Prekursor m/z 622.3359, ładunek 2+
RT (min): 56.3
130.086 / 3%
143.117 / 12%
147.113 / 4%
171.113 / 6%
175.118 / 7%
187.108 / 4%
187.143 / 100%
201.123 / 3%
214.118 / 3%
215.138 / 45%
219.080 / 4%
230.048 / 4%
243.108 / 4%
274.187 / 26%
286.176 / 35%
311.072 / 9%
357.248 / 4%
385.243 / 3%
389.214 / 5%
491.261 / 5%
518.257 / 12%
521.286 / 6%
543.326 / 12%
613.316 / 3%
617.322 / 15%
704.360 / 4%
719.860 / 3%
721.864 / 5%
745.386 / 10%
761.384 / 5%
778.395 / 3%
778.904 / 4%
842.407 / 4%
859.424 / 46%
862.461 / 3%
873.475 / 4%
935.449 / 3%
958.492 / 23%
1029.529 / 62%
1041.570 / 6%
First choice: TIAVNQVEDVR
Confidence: 99%
Next best: none found
Modified residues: none
Formula: C52H90N16O19
Monoisotopic mass: 1242.6568 Da
Error: +0.3 ppm
Matched intensity: 81%
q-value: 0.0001
Peaks accounted for: int AV-CO = 143.117, int AV = 171.113, y1+ = 175.118, a2+ = 187.143, int VN = 214.118, b2+ = 215.138, int NQ = 243.108, y2+ = 274.187, b3+ = 286.176, a4+ = 357.248, b4+ = 385.243, y3+ = 389.214, y4+ = 518.257, y5+ = 617.322, y6+ = 745.386, y7+ = 859.424, y8+ = 958.492, y9+ = 1029.529

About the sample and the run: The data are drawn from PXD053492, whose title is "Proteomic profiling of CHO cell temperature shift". The biological material was derived from Cricetulus griseus. Recorded for this sample: strain: CHO-K1 (monoclonal antibody producing); material: cells; medium: SFM-II; treatment: temperature shift to 31 °C. Protein cleavage by trypsin. Peptides were fragmented with HCD and the spectra were recorded on Orbitrap Eclipse.